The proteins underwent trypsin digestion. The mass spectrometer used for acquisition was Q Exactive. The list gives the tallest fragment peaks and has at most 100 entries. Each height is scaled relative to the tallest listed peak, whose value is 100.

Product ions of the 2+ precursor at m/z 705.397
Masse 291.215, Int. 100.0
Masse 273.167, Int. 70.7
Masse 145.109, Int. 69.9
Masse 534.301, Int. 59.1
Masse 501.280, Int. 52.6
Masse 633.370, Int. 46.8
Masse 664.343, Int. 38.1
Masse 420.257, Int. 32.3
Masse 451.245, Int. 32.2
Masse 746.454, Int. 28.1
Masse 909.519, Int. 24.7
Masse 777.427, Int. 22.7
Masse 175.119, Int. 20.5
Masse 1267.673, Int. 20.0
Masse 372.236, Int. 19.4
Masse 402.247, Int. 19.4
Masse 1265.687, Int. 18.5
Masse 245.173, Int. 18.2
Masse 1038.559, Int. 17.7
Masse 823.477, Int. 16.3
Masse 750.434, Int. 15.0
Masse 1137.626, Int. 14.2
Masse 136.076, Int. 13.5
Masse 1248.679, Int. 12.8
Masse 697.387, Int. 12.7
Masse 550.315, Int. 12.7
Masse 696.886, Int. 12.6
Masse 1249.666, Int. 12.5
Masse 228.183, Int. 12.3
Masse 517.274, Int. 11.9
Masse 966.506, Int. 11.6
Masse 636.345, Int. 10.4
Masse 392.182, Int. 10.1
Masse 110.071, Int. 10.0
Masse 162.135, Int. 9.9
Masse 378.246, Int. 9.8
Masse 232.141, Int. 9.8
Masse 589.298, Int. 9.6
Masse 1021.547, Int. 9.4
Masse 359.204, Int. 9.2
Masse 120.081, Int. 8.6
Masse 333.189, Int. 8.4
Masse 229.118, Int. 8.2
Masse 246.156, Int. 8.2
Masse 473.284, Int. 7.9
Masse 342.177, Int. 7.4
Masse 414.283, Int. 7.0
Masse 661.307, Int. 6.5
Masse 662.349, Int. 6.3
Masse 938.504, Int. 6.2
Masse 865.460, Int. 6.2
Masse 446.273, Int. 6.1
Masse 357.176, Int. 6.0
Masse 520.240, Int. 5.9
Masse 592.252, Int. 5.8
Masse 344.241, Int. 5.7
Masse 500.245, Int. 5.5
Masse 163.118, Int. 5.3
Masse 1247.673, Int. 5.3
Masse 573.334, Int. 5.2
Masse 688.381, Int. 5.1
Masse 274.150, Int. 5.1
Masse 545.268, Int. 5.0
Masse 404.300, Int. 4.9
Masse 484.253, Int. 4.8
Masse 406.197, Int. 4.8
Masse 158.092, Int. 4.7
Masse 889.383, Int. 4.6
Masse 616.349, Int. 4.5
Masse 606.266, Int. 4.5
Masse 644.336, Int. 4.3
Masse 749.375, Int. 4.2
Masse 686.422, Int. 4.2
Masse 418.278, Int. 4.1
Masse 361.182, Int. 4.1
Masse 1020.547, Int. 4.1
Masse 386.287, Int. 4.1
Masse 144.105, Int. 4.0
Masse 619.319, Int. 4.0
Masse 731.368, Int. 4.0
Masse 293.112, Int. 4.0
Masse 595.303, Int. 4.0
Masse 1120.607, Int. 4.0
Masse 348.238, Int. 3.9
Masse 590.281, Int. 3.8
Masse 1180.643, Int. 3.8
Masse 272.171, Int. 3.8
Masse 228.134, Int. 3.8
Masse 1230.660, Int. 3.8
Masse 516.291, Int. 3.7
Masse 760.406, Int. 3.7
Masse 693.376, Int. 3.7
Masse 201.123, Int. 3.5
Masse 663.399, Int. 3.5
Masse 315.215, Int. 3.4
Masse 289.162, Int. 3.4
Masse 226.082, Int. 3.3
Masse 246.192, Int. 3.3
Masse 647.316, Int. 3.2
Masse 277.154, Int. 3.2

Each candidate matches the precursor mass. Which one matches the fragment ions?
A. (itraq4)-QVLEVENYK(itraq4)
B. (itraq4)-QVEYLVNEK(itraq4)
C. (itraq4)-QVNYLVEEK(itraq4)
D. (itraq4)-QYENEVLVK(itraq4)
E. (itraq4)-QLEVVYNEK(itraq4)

Select B ((itraq4)-QVEYLVNEK(itraq4)). Matched b and y ions by option: 5 for A, 13 for B, 6 for C, 3 for D and 5 for E.

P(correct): 0.99
Ion assignments: {"291.22": "y1", "420.26": "y2", "534.30": "y3", "633.37": "y4", "746.45": "y5", "909.52": "y6", "1038.56": "y7", "1137.63": "y8", "273.17": "b1", "372.24": "b2", "501.28": "b3", "664.34": "b4", "777.43": "b5", "402.25": "y2-H2O", "516.29": "y3-H2O", "517.27": "y3-NH3", "616.35": "y4-NH3", "1020.55": "y7-H2O", "1120.61": "y8-NH3", "484.25": "b3-NH3", "647.32": "b4-NH3", "760.41": "b5-NH3", "245.17": "a1", "344.24": "a2", "473.28": "a3", "636.35": "a4", "696.89": "p-NH3^2+", "201.12": "VE-CO internal", "229.12": "VE internal", "277.15": "YL internal", "293.11": "EY internal", "392.18": "VEY internal", "406.20": "EYL internal", "136.08": "Y immonium", "145.11": "cleaved tag", "697.39": "p-NH3^2+ 13C"}